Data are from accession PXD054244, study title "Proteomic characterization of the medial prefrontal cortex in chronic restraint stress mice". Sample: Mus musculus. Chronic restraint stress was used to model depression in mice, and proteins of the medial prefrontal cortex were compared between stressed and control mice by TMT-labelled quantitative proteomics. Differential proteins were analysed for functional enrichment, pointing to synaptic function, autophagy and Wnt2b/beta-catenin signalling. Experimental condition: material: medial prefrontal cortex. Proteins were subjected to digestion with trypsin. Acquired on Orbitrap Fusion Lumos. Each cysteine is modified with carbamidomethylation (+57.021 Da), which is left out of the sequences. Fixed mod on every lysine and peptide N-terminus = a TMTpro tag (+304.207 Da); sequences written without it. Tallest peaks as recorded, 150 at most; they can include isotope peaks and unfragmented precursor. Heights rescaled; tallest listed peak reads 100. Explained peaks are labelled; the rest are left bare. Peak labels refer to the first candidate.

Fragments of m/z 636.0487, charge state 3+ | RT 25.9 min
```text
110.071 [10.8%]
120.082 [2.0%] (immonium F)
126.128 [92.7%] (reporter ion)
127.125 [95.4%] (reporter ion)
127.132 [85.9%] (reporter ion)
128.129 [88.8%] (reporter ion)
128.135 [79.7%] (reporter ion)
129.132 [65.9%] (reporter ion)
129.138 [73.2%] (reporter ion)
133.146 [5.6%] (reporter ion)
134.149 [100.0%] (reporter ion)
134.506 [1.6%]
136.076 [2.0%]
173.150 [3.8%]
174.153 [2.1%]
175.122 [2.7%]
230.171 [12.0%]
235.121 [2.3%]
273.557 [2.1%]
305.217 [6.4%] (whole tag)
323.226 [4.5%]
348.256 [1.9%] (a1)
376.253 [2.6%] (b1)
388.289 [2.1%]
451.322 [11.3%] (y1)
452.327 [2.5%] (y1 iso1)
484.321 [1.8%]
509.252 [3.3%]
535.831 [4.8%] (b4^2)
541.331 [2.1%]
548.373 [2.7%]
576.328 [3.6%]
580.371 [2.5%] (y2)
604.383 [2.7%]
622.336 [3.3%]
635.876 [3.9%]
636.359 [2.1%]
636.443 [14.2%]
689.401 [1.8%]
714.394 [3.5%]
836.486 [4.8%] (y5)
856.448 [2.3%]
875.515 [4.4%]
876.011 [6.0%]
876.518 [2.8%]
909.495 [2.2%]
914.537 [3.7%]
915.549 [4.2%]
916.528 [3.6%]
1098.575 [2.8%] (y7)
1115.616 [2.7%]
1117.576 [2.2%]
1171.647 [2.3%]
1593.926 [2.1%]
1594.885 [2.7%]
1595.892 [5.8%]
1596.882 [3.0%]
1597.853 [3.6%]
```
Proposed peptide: AKFDGAQEK (99%)
Elemental formula: C67[13C]21H143N15[15N]6O24 | Explained intensity: 83% | Backbone bonds with an ion: 5 of 8 | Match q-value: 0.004 | Protein: Protein unc-13 homolog A (Unc13a, Q4KUS2) | Protein positions: 11-19 | Organism: Mus musculus | Stretches of unproven order: F3-D4, G5-Q7